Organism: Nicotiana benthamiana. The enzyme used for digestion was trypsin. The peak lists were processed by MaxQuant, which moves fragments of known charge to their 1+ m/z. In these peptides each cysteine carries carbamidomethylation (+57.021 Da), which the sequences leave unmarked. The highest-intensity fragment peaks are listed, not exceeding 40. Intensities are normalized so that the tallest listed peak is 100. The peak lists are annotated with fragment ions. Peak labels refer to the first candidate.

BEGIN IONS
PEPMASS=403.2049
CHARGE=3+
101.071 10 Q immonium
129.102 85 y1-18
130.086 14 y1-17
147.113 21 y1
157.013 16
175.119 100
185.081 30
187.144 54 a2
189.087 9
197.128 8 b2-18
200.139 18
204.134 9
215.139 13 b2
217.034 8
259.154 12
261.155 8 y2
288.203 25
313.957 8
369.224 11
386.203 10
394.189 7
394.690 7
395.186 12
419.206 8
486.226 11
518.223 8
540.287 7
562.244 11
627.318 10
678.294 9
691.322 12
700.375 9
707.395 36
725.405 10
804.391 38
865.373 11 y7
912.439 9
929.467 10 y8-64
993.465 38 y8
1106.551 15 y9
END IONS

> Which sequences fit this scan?
TLKEEM(+15.99)QANK (confidence 99%)

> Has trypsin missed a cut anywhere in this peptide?
Cleavage was missed after K3, for a total of 1.